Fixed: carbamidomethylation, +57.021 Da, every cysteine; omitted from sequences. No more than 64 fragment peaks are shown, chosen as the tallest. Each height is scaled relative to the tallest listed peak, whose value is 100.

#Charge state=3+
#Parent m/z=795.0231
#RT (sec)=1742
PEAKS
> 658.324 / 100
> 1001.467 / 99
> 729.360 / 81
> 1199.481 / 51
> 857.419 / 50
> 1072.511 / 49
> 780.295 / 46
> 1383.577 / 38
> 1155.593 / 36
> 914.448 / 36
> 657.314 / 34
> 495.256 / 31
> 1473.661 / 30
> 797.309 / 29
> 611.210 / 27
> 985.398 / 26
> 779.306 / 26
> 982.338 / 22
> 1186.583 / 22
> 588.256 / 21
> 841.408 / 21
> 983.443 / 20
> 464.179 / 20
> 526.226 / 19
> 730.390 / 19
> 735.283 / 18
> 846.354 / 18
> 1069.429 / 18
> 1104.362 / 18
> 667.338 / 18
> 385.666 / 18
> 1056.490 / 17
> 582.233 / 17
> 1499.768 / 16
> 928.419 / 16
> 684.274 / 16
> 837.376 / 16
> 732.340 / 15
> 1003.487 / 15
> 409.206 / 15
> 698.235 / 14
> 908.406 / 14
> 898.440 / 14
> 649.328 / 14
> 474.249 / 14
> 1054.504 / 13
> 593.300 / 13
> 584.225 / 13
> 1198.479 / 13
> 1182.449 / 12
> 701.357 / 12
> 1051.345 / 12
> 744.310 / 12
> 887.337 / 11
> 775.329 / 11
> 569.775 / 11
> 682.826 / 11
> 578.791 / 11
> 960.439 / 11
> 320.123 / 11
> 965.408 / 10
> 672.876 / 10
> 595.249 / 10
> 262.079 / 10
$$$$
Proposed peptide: ADYNM(+15.99)SVGQSELASGQAYYNAK
Certainty: fairly high, 95%
Formula: C101H151N27O38S; Calculated monoisotopic mass: 2382.0434 Da; Bonds covered: 13 of 21; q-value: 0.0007; Protein: Iron complex outermembrane recepter protein (SAMN05444388_101451, A0A1M5GK54); Protein positions: 334-355; Species: Flavobacterium johnsoniae; Measured neutral mass: 2382.047 Da; Order taken from the database: A1-N4, G8-S10, Y19-K22
Peaks accounted for: 464.179 [b_4], 495.256 [y_4], 593.300 [y_11++], 611.210 [b_5], 658.324 [y_5], 698.235 [b_6], 729.360 [y_6], 779.306 [b_7-H2O], 780.295 [b_7-NH3], 797.309 [b_7], 857.419 [y_7], 914.448 [y_8], 960.439 [y_18++], 983.443 [y_9-H2O], 1001.467 [y_9], 1054.504 [y_10-H2O], 1069.429 [b_10], 1072.511 [y_10], 1198.479 [b_11]

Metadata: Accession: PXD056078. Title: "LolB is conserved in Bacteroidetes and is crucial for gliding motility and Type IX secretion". The sample under study is from Flavobacterium johnsoniae. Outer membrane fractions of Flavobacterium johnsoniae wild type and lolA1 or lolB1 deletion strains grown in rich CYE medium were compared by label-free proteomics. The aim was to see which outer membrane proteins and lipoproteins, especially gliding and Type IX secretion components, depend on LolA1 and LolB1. Digestion enzyme: trypsin. What were the spectra measured on? timsTOF Pro.